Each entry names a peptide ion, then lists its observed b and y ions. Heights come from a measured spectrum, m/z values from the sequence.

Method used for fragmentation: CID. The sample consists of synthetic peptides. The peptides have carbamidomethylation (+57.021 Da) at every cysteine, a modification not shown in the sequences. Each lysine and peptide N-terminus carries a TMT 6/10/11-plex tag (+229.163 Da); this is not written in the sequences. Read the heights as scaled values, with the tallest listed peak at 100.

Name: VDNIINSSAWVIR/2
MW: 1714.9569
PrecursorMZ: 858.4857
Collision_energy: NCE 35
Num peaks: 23
288.203 2 y(2)
329.239 17 b(1)
387.271 3 y(3)
444.266 77 b(2)
558.308 35 b(3)
573.351 14 y(4)
644.388 11 y(5)
671.393 46 b(4)
731.420 11 y(6)
784.477 34 b(5)
818.452 20 y(7)
898.520 19 b(6)
932.495 40 y(8)
985.552 9 b(7)
1045.579 51 y(9)
1072.584 8 b(8)
1143.621 32 b(9)
1158.663 20 y(10)
1272.706 100 y(11)
1329.700 17 b(10)
1387.733 42 y(12)
1428.768 15 b(11)
1541.853 19 b(12)

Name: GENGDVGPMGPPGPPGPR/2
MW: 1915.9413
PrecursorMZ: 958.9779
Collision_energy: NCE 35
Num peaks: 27
287.192 1 b(1)
416.234 7 b(2)
523.299 5 y(5)
530.277 7 b(3)
580.320 2 y(6)
587.299 5 b(4)
677.373 5 y(7)
702.326 100 b(5)
774.426 22 y(8)
801.394 19 b(6)
815.886 1 y(17)(2+)
831.447 21 y(9)
858.415 18 b(7)
962.488 1 y(10)
1059.540 23 y(11)
1086.509 13 b(9)
1116.562 44 y(12)
1143.530 20 b(10)
1215.630 80 y(13)
1240.583 4 b(11)
1330.657 4 y(14)
1387.679 6 y(15)
1394.657 7 b(13)
1501.722 7 y(16)
1630.764 1 y(17)
1645.784 1 b(16)
1742.837 2 b(17)

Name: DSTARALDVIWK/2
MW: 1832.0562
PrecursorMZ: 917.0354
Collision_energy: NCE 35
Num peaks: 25
345.197 2 b(1)
376.276 12 y(1)
530.285 2 b(8)(2+)
562.355 18 y(2)
579.819 1 b(9)(2+)
604.314 1 b(4)
636.361 3 b(10)(2+)
650.901 1 y(9)(2+)
675.439 8 y(3)
701.424 2 y(10)(2+)
729.401 3 b(11)(2+)
744.940 100 y(11)(2+)
760.415 5 b(5)
774.508 59 y(4)
831.452 2 b(6)
889.534 7 y(5)
944.536 2 b(7)
1002.619 2 y(6)
1059.563 55 b(8)
1073.656 8 y(7)
1158.632 5 b(9)
1229.757 1 y(8)
1271.716 7 b(10)
1457.795 7 b(11)
1488.874 2 y(11)

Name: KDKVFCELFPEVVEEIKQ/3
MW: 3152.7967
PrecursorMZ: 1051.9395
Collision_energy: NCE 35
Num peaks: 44
351.731 1 b(2)(2+)
487.790 1 y(6)(2+)
504.334 9 y(2)
530.360 2 b(3)(2+)
579.894 5 b(4)(2+)
587.428 5 b(1)
617.418 8 y(3)
650.372 4 y(9)(2+)
653.429 7 b(5)(2+)
702.455 23 b(2)
723.906 3 y(10)(2+)
733.444 5 b(6)(2+)
746.461 13 y(4)
797.965 76 b(7)(2+)
844.969 2 y(12)(2+)
854.507 100 b(8)(2+)
875.504 16 y(5)
924.984 2 y(13)(2+)
928.041 98 b(9)(2+)
974.572 20 y(6)
976.568 8 b(10)(2+)
998.519 5 y(14)(2+)
1041.089 7 b(11)(2+)
1059.713 1 b(3)
1073.640 10 y(7)
1090.623 25 b(12)(2+)
1140.157 17 b(13)(2+)
1158.781 3 b(4)
1202.683 6 y(8)
1204.679 16 b(14)(2+)
1226.682 18 y(16)(2+)
1269.200 13 b(15)(2+)
1284.195 4 y(17)(2+)
1299.736 88 y(9)
1305.850 3 b(5)
1325.742 10 b(16)(2+)
1446.804 15 y(10)
1504.371 2 b(17)(2+)
1559.888 5 y(11)
1688.931 1 y(12)
1708.007 4 b(8)
1848.961 1 y(13)
1855.075 6 b(9)
1996.030 1 y(14)